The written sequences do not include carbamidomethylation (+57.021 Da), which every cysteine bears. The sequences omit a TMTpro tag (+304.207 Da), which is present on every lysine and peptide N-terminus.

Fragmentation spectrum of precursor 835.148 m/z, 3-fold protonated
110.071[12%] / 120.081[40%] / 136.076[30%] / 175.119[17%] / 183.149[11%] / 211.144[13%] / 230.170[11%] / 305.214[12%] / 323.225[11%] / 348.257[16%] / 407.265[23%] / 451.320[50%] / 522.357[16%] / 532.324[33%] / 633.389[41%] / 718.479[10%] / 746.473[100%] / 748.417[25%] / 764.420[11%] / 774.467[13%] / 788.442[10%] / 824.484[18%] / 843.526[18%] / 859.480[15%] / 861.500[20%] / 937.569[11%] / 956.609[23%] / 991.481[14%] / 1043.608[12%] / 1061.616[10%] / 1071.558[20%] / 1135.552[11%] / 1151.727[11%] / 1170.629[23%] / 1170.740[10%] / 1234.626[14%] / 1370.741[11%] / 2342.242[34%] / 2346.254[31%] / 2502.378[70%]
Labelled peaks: {"175.119": "y_1", "532.324": "y_4", "788.442": "y_6", "859.480": "y_7", "1135.552": "y_9", "1234.626": "y_10", "633.389": "b_3", "746.473": "b_4", "843.526": "b_5", "956.609": "b_6", "1170.740": "b_8", "1071.558": "y_9-CH4SO", "1170.629": "y_10-CH4SO", "1370.741": "y_12-CH4SO", "718.479": "a_4", "120.081": "immonium F", "305.214": "whole tag"}
Possible sequences:
1. TINIPLLTVVEM[Oxidation]AQQPFLR: 0.99
Modifications: oxidation on M12
Formula: C108[13C]7H192N26[15N]2O31S
Matched intensity: 46%
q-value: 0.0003
Taxon: Rattus norvegicus
Observed mass: 2502.422 Da

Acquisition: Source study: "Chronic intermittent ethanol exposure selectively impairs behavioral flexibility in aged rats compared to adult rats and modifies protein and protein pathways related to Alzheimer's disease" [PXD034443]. The sample was sourced from Rattus norvegicus. Recorded for this sample: material: hippocampus; time: young adult (8 weeks old at start); tmt mix: ethanol gavage and water gavage rats; fraction: 21. Peptides were produced with trypsin as the protease. Which instrument? Q Exactive HF.